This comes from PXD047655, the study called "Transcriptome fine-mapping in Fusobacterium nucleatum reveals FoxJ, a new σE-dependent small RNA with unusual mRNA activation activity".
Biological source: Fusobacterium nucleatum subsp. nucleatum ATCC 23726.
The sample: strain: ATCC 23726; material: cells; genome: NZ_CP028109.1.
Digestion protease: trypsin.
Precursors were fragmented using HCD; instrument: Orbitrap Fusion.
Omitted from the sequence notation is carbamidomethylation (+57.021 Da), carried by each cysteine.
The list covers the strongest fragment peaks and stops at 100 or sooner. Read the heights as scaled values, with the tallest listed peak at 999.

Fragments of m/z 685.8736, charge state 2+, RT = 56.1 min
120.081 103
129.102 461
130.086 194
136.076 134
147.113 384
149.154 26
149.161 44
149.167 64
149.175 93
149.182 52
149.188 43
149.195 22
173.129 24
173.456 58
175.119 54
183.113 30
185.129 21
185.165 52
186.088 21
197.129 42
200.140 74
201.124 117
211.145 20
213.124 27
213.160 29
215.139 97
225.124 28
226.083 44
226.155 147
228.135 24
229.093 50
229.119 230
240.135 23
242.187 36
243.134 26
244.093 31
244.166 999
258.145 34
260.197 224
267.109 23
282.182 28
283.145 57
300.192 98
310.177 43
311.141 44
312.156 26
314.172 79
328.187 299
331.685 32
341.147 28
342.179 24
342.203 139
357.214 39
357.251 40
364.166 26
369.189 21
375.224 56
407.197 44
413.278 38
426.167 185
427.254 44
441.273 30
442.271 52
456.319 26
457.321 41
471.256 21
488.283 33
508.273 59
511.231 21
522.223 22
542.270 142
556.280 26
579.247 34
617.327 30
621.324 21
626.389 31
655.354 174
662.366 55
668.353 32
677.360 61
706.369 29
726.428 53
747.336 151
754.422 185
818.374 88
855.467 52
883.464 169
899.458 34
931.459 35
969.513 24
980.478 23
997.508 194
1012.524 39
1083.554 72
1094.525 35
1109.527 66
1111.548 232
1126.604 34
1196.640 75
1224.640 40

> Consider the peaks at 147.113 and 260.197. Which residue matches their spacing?
Between the peaks lies a gap of 113.084, matching leucine or isoleucine (L/I), for which the residue mass is 113.084.

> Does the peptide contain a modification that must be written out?
Modifications to report: none.

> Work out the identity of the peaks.
ion	m/z
y(1)-H2O+	129.102
y(1)-NH3+	130.086
y(1)+	147.113
y(2)-H2O+	242.187
y(2)+	260.197
int. VDL	328.187
int. NNL	342.179
int. LVE	342.203
y(3)-NH3+	357.214
int. VDLV	427.254
y(4)-NH3+	471.256
y(4)+	488.283
b(5)+	542.270
b(10)++	556.280
y(5)+	617.327
b(6)+	655.354
prec-NH3++	677.360
a(7)+	726.428
b(7)+	754.422
a(8)+	855.467
b(8)+	883.464
a(9)+	969.513
b(9)-NH3+	980.478
b(9)+	997.508
a(10)+	1083.554
b(10)-NH3+	1094.525
b(10)+	1111.548
a(11)+	1196.640
b(11)+	1224.640

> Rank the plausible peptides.
GNRVDLVENNLK (confident)

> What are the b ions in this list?
b5, b6, b7, b8, b9, b10 and b11.

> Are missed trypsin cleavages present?
1 missed: after R3.